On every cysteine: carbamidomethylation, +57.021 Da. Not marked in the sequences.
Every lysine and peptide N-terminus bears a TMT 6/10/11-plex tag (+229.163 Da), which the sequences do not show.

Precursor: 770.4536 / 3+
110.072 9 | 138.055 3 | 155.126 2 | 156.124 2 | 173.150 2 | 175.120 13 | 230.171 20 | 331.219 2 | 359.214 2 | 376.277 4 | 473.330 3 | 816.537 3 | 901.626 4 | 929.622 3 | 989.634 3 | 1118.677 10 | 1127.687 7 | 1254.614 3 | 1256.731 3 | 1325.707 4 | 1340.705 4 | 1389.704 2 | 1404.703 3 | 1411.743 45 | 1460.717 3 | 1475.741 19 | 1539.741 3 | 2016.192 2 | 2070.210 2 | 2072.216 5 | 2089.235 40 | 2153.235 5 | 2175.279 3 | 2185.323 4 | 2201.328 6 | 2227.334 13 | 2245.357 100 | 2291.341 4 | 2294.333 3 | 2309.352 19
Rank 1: GTKALM(+15.99)DEVVKATSR
Probability: 90%
Chemical formula: C91[13C]12H180N23[15N]3O30S
Theoretical neutral mass: 2308.3393 Da
Backbone bonds with an ion: 5 of 14
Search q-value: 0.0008
Source protein: Phosphoglycerate kinase 1 (PGK1, P00558)
Position in protein: 351-365
Residues whose order the peaks leave open: G1-A4, M6-D7, V9-S14
Peak assignments: y1 at 175.120; y7 at 989.634; y8 at 1118.677; b4 at 816.537; b5 at 929.622; b7-CH4SO at 1127.687; b8-CH4SO at 1256.731; a5 at 901.626; prec at 2309.352; cleaved tag at 230.171

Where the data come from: The biological material was derived from Homo sapiens. Sample conditions: strain: iPSC line with NKX2-1 GFP and SFTPC tdTomato reporters; material: iPSC-derived alveolar epithelial type 2 cells; genotype: doxycycline-inducible KRAS G12D in AAVS1; extract: whole proteome; tmt mix: doxycycline vs vehicle. Digestion: trypsin. The experiment used Q Exactive HF-X as its mass spectrometer. Fragments with a clear isotope pattern were recalculated as singly charged ions.